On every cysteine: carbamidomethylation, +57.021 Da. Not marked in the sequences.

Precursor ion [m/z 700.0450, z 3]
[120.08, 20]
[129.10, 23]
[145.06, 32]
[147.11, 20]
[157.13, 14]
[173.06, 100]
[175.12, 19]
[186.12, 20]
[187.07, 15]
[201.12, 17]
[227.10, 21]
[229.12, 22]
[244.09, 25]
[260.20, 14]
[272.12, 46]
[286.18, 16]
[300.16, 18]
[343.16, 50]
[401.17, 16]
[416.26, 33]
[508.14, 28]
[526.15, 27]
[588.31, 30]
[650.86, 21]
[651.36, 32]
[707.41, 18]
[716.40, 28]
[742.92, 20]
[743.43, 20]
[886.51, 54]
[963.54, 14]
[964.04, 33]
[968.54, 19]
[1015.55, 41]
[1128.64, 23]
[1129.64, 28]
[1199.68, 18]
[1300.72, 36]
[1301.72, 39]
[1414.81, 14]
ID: [Carbamyl]-EVENVAITALEGLKGDLAGR
P(correct): 0.99
Modifications: carbamylation on the N-terminus; Cleavages seen: 14 of 19; Protein: Creatine kinase S-type, mitochondrial (CKMT2, P17540); Neutral mass: 2097.113 Da; Residues the ladder does not order: N4-V5, G12-L13, G15-D16, L17-G19
Peak labels:
145.06  a1
173.06  b1
175.12  y1
186.12  int. KG
187.07  int. EG
201.12  int. VE-CO
229.12  int. VE
244.09  int. EN
272.12  b2
286.18  int. AIT
300.16  int. LEG
343.16  int. VEN
401.17  b3
416.26  y4
588.31  y6
650.86  y13^2+
651.36  y13^2+ iso1
707.41  y14^2+
716.40  y7
742.92  y15^2+
743.43  y15^2+ iso1
886.51  y9
963.54  y19^2+
1015.55  y10
1128.64  y11
1129.64  y11 iso1
1199.68  y12
1300.72  y13
1301.72  y13 iso1

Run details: Derived from Homo sapiens. Sample details: clinical group: histologically normal; time: fetal; material: heart; extract: basic reversed-phase peptide fractionation; method: basic reversed-phase fractionation, LTQ Orbitrap Elite; fraction: 12. Protease for the digest: trypsin. Peptides were fragmented with HCD.